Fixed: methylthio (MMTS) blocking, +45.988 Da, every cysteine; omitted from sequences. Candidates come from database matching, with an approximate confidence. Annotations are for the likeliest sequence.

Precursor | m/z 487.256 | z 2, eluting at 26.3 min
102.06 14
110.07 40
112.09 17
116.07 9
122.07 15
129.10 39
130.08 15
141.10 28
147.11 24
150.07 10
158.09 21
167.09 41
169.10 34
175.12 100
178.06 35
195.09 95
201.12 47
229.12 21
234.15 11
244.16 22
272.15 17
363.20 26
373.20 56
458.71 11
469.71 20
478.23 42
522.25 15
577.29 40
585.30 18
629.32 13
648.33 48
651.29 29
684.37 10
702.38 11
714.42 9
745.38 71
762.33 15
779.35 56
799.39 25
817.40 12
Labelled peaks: 175.12 -> y(1), 702.38 -> y(6), 817.40 -> y(7), 585.30 -> b(5), 684.37 -> b(6), 799.39 -> b(7), 102.06 -> immonium E, 112.09 -> immonium R-NH3
Candidates:
  RDELAVDR - 90%
Modified residues: none; Elemental formula: C39H68N14O15; Calculated monoisotopic mass: 972.4989 Da; Intensity explained: 18%; Backbone bonds with an ion: 5 of 7; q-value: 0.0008; Source protein: Fascin (FSCN1, D5LPR1); Observed mass: 972.497 Da
Another precursor seems to contribute: VEPAVDTSR (2+, m/z 487.25): 229.12 -> b(2), 363.20 -> y(3), 577.29 -> y(5), 648.33 -> y(6), 745.38 -> y(7)

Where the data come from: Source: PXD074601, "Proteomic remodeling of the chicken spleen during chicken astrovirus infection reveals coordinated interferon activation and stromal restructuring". Biological source: Gallus gallus. Experimental condition: strain: specific-pathogen-free White Leghorn; material: spleen; time: 4 days post-infection. Protease for the digest: trypsin. Measured on Q Exactive.